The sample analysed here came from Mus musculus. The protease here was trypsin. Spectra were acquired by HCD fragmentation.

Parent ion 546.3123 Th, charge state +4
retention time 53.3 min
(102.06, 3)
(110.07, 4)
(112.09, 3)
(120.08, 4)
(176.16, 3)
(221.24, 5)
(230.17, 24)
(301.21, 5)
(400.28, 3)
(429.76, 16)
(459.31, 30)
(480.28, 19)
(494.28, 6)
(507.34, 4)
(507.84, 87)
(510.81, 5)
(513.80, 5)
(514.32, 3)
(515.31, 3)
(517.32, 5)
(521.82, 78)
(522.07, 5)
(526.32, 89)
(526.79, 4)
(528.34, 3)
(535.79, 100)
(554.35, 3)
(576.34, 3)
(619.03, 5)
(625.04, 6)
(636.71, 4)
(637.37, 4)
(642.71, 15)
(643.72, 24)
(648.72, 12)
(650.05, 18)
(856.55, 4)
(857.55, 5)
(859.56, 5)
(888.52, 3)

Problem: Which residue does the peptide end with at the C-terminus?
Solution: Lysine, i.e. K.

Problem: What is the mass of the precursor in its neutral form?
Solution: By the relation M = (m/z − 1.00728) × 4, M is 2181.220 Da.

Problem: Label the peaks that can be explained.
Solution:
y4(2+) 459.31
y5(2+) 507.84
b1 301.21
b2 400.28
b3 514.32
b6(2+) 429.76
b7(2+) 494.28
b8-98(2+) 535.79
p-98(4+) 521.82
imm E 102.06
imm R-17 112.09
intact tag 230.17
p-98(4+) M+1 522.07

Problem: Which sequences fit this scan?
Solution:
  (+229.16)-AVNSTRET(+79.97)PPK(+229.16)SK(+229.16) [98%]

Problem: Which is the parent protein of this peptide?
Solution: Heterochromatin protein 1-binding protein 3 (Hp1bp3, Q3TEA8), residues 44 to 56.

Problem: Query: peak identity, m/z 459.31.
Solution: m/z 459.31 is y4(2+): the last 4 residues (PKSK), charge 2+.